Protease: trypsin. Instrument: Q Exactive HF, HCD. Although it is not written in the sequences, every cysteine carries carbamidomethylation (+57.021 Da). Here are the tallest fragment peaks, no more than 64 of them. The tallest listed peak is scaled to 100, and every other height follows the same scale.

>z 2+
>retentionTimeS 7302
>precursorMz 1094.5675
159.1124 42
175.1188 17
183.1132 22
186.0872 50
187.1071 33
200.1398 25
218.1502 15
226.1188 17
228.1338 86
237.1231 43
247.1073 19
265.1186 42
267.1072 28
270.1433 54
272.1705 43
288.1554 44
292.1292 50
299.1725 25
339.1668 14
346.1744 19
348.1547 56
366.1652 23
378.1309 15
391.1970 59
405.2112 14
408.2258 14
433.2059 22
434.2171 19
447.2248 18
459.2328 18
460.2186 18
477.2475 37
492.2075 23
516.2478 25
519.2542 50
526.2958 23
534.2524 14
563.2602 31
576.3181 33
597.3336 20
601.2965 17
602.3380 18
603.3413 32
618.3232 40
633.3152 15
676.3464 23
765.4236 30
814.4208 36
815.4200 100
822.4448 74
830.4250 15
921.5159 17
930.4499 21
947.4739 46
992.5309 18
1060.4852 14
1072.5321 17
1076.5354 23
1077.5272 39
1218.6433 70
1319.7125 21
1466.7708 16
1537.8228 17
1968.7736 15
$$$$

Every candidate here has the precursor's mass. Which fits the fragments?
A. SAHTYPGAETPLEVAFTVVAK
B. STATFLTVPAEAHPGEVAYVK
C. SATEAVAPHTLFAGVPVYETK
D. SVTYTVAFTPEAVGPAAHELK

Choice D (SVTYTVAFTPEAVGPAAHELK). Matching the b and y ions to the spectrum gives 1 for A, 2 for B, 1 for C and 9 for D.

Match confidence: firm
Peak assignments:
159.1124: a(2)
187.1071: b(2)
226.1188: int(GPA)
228.1338: int(AVG)
270.1433: b(3)-H2O
288.1554: b(3)
346.1744: int(FTP)
348.1547: int(TYT-H2O)
366.1652: int(TYT)
433.2059: b(4)-H2O
526.2958: y(4)
534.2524: b(5)-H2O
597.3336: y(5)
633.3152: b(6)-H2O
765.4236: y(7)
822.4448: y(8)
921.5159: y(9)
1218.6433: y(12)
1466.7708: y(14)